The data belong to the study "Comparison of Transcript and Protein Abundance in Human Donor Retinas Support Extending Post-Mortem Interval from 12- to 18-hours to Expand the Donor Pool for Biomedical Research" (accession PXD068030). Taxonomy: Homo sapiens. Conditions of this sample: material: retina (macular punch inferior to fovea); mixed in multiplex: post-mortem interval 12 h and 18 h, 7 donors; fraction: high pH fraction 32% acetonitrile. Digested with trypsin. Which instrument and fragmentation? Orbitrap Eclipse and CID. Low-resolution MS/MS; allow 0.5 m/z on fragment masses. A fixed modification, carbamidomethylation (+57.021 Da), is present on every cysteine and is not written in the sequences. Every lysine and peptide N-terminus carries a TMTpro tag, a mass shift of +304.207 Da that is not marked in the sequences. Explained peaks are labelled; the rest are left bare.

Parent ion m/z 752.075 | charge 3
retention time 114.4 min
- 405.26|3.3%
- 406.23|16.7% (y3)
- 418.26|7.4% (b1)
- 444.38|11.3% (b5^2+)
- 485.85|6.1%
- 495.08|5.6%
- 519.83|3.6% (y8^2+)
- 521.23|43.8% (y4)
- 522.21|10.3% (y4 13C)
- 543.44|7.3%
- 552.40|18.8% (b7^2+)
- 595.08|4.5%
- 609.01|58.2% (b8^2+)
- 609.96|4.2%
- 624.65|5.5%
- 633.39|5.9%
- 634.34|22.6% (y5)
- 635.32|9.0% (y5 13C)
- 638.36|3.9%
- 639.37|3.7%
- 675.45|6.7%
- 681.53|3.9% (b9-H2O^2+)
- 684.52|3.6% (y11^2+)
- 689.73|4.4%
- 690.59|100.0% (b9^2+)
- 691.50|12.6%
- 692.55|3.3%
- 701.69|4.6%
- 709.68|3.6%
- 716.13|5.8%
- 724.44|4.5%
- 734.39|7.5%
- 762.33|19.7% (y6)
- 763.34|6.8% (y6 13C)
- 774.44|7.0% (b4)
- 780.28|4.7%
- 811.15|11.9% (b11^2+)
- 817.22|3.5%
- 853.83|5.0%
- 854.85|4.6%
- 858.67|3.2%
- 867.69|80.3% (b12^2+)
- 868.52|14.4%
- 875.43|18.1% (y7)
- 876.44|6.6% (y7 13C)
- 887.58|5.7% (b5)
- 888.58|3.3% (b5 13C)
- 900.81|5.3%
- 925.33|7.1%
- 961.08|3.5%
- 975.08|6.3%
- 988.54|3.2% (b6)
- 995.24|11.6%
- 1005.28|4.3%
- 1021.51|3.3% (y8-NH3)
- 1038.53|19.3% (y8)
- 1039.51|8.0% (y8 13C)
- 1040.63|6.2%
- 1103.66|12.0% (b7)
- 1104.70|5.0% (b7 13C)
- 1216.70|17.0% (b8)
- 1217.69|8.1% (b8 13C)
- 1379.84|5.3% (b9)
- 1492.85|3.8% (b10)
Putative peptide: LLDQLTDIYLQLDCAR (near certain, 99%)
Monoisotopic mass: 2253.2000 Da; Cleavages seen: 11 of 15; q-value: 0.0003; Protein: Ubiquitin conjugation factor E4 B (UBE4B, O95155); Measured neutral mass: 2253.203 Da